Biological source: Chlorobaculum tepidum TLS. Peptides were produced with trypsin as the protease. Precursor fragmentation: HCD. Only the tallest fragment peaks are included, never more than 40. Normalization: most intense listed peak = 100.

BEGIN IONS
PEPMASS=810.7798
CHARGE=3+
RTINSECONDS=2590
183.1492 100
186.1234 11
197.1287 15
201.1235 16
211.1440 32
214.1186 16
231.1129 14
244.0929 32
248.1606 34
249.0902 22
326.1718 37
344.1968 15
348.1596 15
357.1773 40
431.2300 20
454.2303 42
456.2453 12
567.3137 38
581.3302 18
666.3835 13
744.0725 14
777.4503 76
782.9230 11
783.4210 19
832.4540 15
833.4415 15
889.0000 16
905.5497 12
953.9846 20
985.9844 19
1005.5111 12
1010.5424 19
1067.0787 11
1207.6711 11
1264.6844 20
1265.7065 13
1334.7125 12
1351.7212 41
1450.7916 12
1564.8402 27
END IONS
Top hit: SLPIDQLVNVSGSSQKPVYAVTK
Certainty: 99%
Mods: none
Formula: C108H180N28O35
Calculated monoisotopic mass: 2429.3166 Da
Error: +0.4 ppm
Bonds covered: 14 of 22
Species: Chlorobaculum tepidum
Fragment annotation: 777.45: y(7), 454.23: int PIDQ, 1351.72: y(13), 357.18: int IDQ, 567.31: int PIDQL, 326.17: int PID, 248.16: y(2), 1564.84: y(15), 1264.68: y(12), 431.23: int PVYA, 783.42: y(15)^2+ isotope, 1010.54: y(19)^2+, 581.33: y(5), 889.00: y(17)^2+, 201.12: b(2), 832.45: y(16)^2+, 744.07: y(21)^3+, 666.38: int PIDQLV, 456.25: int DQLV, 1450.79: y(14), 905.55: y(8), 1067.08: y(20)^2+, 782.92: y(15)^2+, 1207.67: y(11)